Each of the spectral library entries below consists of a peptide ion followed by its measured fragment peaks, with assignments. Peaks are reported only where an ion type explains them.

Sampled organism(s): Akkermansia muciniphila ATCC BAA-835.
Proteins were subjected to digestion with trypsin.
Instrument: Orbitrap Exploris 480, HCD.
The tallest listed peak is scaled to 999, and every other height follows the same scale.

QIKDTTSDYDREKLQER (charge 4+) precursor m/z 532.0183
136.076 56 imm Y
175.121 70 y1
214.155 90 a2
304.162 81 y2
412.882 191 y9^3
432.219 118 y3
468.246 59 b4-NH3
479.775 106 y7^2
513.919 61 y12^3
527.515 584 precursor-H2O^4
527.764 999 precursor-NH3^4
528.014 669 precursor-NH3^4+i
537.288 126 y8^2
545.303 90 y4
569.295 65 b5-NH3
618.820 376 y9^2
628.640 188 y15^3
667.822 59 y10-NH3^2
676.333 452 y10^2
711.340 72 y11-NH3^2
719.849 886 y11^2
770.372 224 y12^2
820.902 73 y13^2
878.411 134 y14^2
Estimated confidence: 99%

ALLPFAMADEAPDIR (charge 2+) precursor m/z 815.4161
120.080 191 imm F
157.134 207 a2
175.119 143 y1
185.129 412 b2
217.134 325 internal PF-CO
245.127 295 internal PF
288.203 627 y2
316.166 430 internal PFA
447.210 125 internal PFAM
500.285 290 y4
518.244 108 internal PFAMA
571.320 219 y5
633.269 92 internal PFAMAD
666.816 676 y12^2
700.360 232 y6
723.358 148 y13^2
886.428 565 y8
1017.468 597 y9
1088.506 585 y10
1235.567 258 y11
1332.627 999 y12
Estimated confidence: 99%

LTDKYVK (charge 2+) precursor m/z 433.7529
129.102 759 y1-H2O
130.086 205 y1-NH3
147.112 352 y1
187.144 271 a2
215.140 134 b2
244.129 82 internal DK
246.180 67 y2
345.178 89 internal TDK
377.211 279 y6^2
409.245 192 y3
506.264 92 internal DKYV
508.241 173 internal TDKY
537.339 224 y4
603.309 181 b5-H2O
621.324 142 b5
652.365 579 y5
735.396 114 y6-H2O
753.413 999 y6
Estimated confidence: 99%